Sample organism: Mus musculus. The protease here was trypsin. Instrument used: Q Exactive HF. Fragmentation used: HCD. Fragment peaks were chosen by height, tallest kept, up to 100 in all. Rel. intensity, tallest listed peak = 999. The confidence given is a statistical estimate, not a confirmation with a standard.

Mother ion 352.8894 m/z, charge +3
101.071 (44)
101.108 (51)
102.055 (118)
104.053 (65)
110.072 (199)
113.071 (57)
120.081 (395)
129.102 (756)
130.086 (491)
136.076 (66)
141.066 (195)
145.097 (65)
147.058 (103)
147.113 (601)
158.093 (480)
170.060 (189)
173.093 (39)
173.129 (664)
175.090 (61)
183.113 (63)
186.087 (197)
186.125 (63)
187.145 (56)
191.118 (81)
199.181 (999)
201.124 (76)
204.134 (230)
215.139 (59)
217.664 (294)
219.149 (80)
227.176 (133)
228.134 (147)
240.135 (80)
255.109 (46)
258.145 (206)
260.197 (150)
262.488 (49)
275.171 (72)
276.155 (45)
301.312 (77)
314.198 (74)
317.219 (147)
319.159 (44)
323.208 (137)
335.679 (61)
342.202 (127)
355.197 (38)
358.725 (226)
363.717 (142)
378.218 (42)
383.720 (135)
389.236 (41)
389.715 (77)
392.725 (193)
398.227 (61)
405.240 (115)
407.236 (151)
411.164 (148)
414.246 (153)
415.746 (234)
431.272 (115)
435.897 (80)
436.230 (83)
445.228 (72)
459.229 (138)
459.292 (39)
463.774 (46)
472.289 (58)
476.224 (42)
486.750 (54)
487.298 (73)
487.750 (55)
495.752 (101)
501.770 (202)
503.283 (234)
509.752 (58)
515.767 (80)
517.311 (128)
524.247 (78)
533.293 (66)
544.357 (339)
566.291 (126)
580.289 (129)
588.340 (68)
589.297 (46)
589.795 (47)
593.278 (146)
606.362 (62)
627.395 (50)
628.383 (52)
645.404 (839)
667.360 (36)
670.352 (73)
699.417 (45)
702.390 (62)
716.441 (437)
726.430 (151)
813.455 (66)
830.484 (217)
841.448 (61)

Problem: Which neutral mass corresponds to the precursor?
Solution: Neutral mass: 1055.646 Da; formula: (m/z − 1.00728) × 3.

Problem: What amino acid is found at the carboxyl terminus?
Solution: K, that is, lysine.

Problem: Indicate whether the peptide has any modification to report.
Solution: Nope.

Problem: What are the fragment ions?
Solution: Imm-K at 101.108; y1-18 at 129.102; y1-17 at 130.086; y1 at 147.113; y2-18 at 186.125; a2 at 199.181; y2 at 204.134; b2 at 227.176; y3-17 at 258.145; y3 at 275.171; y6-18(2+) at 314.198; y6(2+) at 323.208; y7(2+) at 358.725; y8-17(2+) at 407.236; y4-17 at 414.246; y8(2+) at 415.746; y4 at 431.272; y9-17(2+) at 463.774; y9(2+) at 472.289; y5 at 544.357; y6-18 at 627.395; y6-17 at 628.383; y6 at 645.404; y7-17 at 699.417; y7 at 716.441; y8-17 at 813.455; y8 at 830.484

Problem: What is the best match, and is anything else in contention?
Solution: LINATLRAGK
Estimated confidence: 99%